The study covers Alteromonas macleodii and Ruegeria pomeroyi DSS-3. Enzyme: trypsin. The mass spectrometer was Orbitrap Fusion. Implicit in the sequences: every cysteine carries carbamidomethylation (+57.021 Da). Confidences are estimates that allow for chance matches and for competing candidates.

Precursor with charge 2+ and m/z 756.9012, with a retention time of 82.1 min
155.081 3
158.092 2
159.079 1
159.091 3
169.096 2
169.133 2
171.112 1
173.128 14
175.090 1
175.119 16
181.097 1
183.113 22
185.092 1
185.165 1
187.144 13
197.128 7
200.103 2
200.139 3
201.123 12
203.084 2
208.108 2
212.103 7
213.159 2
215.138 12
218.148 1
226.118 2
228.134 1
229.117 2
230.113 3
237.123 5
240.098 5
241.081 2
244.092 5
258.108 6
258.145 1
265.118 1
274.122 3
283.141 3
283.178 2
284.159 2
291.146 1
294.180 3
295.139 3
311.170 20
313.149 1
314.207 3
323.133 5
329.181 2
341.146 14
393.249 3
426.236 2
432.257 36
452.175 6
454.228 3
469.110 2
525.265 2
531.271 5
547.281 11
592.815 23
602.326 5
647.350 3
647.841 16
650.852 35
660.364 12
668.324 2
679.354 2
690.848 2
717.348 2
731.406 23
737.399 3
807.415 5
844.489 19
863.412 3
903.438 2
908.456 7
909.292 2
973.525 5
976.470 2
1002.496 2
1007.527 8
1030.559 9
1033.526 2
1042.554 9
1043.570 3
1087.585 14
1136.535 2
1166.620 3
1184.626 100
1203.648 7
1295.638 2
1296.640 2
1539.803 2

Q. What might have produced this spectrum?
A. VTQPGGELALDGSLR [0.99]

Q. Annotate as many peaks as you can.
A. 155.08 int. PG | 158.09 y1-NH3 | 173.13 a2 | 175.12 y1 | 183.11 b2-H2O | 201.12 b2 | 212.10 int. PGG | 226.12 int. QP | 229.12 int. LD | 230.11 int. TQ | 244.09 int. GGE | 258.15 int. GSL | 283.14 int. QPG | 311.17 b3-H2O | 329.18 b3 | 341.15 int. PGGE | 426.24 b4 | 432.26 y4 | 454.23 int. PGGEL | 525.27 int. PGGELA | 547.28 y5 | 592.82 y12++ | 647.84 y13-H2O++ | 660.36 y6 | 731.41 y7 | 844.49 y8 | 973.53 y9 | 1030.56 y10 | 1087.59 y11 | 1166.62 y12-H2O | 1184.63 y12 | 1295.64 y13-NH3 | 1296.64 y13-NH3 M+1

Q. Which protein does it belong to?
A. Translocation and assembly module TamB C-terminal domain-containing protein (SPO0867, Q5LV35, Ruegeria pomeroyi), residues 586 to 600.

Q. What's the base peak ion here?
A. Identity of m/z 1184.626: y12 - the last 12 residues (PGGELALDGSLR), charge 1+.

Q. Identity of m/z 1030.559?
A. The ion y10 gives the peak at m/z 1030.559; it corresponds to the last 10 residues (GELALDGSLR), charge 1+.